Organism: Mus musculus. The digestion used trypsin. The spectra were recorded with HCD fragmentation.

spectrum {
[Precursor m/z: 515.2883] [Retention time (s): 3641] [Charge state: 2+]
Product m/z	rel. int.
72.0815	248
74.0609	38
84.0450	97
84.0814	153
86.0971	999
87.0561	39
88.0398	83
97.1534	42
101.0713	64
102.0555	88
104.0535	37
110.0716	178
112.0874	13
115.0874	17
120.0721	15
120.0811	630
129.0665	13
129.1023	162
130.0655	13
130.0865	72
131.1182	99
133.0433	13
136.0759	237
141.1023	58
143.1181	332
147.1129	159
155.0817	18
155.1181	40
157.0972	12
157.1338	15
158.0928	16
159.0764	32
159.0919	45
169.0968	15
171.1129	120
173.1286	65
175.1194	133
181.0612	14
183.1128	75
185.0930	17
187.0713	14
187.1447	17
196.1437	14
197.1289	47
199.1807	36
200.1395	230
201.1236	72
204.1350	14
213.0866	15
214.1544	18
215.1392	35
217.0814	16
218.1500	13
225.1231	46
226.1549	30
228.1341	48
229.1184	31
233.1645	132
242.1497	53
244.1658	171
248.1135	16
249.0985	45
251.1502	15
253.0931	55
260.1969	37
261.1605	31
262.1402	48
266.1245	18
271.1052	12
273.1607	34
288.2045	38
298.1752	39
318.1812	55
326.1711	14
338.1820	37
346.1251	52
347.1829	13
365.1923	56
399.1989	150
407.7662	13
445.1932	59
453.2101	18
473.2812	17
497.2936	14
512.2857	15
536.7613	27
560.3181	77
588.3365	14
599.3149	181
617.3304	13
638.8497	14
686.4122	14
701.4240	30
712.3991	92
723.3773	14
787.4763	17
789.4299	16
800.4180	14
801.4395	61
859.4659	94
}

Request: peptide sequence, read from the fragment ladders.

The 2+ precursor at m/z 515.2883 corresponds to a neutral mass of 1028.562 Da.

y series, read from the C-terminus, starting from water plus a proton (19.018):
y1 147.1129: +128.0951 = K
y2 262.1402: +115.0273 = D
y3 399.1989: +137.0587 = H
y4 512.2857: +113.0868 = L/I
y5 599.3149: +87.0292 = S
y6 712.3991: +113.0842 = L/I
y7 859.4659: +147.0668 = F
Remainder from the last y ion to MH+: 170.10 = a mass that would fit A + V, or G + L/I

The b-ion series, read from the N-terminus, with a start of 1.007 (one proton):
b2 171.1129: +170.1056 = a mass that would fit A + V, or G + L/I
b3 318.1812: +147.0683 = F

So far the sequence reads [170.1056]FLSLHDK, with masses in place of the unread parts. I and L are not distinguished.

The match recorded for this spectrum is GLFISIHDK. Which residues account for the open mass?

170.1056 Da is GL, whose residues add up to 170.106.
Calculated mass 1028.565 Da; observed 1028.562 Da.

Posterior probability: 90%
Annotated peaks: 86.0971 = imm. L/I, 120.0811 = imm. F, 143.1181 = a2, 599.3149 = y5, 110.0716 = imm. H, 129.1023 = y1-H2O, 147.1129 = y1, 84.0814 = imm. K-NH3, 399.1989 = y3, 233.1645 = int LF-CO, 171.1129 = b2, 859.4659 = y7, 712.3991 = y6, 88.0398 = imm. D, 183.1128 = int IS-H2O, 130.0865 = y1-NH3, 201.1236 = int IS, 173.1286 = int IS-CO, 318.1812 = b3, 253.0931 = int HD, 262.1402 = y2, 338.1820 = int SIH, 261.1605 = int LF, 453.2101 = int SIHD, 251.1502 = int IH, 512.2857 = y4